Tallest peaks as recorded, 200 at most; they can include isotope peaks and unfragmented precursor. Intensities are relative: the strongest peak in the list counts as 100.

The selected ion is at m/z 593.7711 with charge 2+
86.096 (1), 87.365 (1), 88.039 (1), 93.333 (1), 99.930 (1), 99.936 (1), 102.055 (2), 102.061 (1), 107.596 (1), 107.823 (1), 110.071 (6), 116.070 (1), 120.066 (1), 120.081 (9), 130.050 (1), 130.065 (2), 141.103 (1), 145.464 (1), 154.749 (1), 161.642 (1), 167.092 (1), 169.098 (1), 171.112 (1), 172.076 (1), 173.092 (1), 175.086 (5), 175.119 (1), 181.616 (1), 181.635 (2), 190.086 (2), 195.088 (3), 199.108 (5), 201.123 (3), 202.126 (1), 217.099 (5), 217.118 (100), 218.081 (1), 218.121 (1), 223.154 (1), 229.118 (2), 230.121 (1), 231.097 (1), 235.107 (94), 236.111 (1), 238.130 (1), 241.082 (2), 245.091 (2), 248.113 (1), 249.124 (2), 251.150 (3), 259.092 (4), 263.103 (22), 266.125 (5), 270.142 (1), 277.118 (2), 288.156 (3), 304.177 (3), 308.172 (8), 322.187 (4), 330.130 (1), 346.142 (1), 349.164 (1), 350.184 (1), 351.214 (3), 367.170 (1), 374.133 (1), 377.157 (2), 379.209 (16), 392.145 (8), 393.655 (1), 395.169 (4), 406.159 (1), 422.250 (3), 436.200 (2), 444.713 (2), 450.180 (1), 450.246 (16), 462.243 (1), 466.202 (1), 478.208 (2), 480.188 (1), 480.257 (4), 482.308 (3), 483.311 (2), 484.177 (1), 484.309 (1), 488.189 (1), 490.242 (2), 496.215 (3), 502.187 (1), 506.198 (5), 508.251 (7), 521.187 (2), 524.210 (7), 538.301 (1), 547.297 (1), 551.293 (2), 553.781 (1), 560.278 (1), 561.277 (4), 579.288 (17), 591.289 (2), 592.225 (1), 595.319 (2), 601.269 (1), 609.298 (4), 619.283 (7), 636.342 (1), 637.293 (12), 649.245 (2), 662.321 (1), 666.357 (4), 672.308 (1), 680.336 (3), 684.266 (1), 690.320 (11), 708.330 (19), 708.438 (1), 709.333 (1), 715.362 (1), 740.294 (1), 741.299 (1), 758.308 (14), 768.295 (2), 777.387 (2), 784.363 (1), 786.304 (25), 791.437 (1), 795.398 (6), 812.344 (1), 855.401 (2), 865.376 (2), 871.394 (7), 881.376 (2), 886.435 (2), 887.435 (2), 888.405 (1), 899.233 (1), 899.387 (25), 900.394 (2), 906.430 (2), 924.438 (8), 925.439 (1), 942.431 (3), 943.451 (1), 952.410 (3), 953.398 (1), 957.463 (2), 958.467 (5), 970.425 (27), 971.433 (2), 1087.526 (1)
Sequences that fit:
- DFEEAGHLAPT	99%
Backbone bonds with an ion: 8 of 10 | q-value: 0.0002 | Source protein: Profilin-2 (PRF2, Q42418) | Neutral mass: 1185.528 Da | Peptide ends: one end was not made by the enzyme
Explained peaks: 86.096 L/I immonium; 88.039 a1; 102.055 y1-H2O; 110.071 H immonium; 120.066 y1; 120.081 F immonium; 141.103 internal-AP-CO; 167.092 internal-GH-CO; 169.098 internal-AP; 195.088 internal-GH; 199.108 y2-H2O; 217.118 y2; 218.121 y2 13C; 223.154 internal-HL-CO; 231.097 internal-EE-CO; 235.107 a2; 236.111 a2 13C; 241.082 internal-EE-H2O; 245.091 b2-H2O; 249.124 internal-FE-CO; 251.150 internal-HL; 259.092 internal-EE; 263.103 b2; 266.125 internal-AGH; 270.142 y3-H2O; 277.118 internal-FE; 288.156 y3; 308.172 internal-GHL; 322.187 internal-HLA; 330.130 internal-EEA; 374.133 b3-H2O; 379.209 internal-AGHL; 392.145 b3; 393.655 b7²⁺; 395.169 internal-EAGH; 406.159 internal-FEE; 521.187 b4; 538.301 y5; 649.245 b6; 666.357 y7; 758.308 a7; 768.295 b7-H2O; 777.387 y8-H2O; 786.304 b7; 795.398 y8; 871.394 a8; 881.376 b8-H2O; 899.387 b8; 900.394 b8 13C; 906.430 y9-H2O; 924.438 y9; 925.439 y9 13C; 942.431 a9; 952.410 b9-H2O; 970.425 b9; 971.433 b9 13C

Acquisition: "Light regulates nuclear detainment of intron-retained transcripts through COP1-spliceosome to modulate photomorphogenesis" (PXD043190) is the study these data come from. The sample comes from Arabidopsis thaliana. Conditions of this sample: genotype: DCS2 overexpression (YFP tag); treatment: immunoprecipitation bait DCS2 (YFP tag). The enzyme used for digestion was trypsin. Spectra were acquired by HCD fragmentation; the instrument was Orbitrap Fusion.